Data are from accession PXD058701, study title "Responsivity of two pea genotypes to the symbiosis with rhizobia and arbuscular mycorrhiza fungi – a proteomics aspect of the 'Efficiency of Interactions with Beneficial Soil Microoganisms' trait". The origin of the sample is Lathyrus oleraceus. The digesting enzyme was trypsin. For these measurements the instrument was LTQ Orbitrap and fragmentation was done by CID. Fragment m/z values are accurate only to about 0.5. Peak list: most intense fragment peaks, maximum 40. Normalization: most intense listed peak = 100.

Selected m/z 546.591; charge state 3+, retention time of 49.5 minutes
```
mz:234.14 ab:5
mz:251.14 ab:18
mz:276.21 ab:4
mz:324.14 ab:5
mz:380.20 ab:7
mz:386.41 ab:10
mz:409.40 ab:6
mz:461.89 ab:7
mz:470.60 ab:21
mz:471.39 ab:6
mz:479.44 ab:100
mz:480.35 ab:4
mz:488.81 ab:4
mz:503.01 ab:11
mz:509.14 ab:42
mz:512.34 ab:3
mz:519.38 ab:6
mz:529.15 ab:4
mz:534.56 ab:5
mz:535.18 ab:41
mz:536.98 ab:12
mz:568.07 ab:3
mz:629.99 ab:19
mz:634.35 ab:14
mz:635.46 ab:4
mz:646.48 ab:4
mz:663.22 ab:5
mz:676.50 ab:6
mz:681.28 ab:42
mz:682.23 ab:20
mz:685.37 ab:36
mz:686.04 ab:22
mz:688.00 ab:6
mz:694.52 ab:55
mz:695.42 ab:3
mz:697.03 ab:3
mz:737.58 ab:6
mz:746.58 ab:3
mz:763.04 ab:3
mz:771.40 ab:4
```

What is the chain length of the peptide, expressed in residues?
Number of residues: 14.

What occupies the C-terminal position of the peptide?
It is lysine (K).

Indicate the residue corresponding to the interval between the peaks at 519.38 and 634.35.
The gap comes to 114.97. The residue that fits is aspartate (D), residue mass 115.03.

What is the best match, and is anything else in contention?
- LHEGEDWHDTATVK [99%]

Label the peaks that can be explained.
y8²⁺ 479.44, y12²⁺ 694.52, y13³⁺ 509.14, b6 681.28, y12-H2O²⁺ 685.37, b6 iso1 682.23, y11²⁺ 629.99, b2 251.14, y6 634.35, y9²⁺ 536.98, b8²⁺ 503.01, y7²⁺ 386.41, b3 380.20, y5 519.38, y7 771.40, b11²⁺ 646.48, y6 iso1 635.46, y13²⁺ 763.04, b12²⁺ 697.03, b13²⁺ 746.58

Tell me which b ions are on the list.
b2, b3, b6, b8, b11, b12 and b13.

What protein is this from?
Bet v I/Major latex protein domain-containing protein (KIW84_044616, A0A9D4XGP8, Pisum sativum), residues 43 to 56.

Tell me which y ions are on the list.
y5, y6, y7, y8, y9, y11, y12 and y13.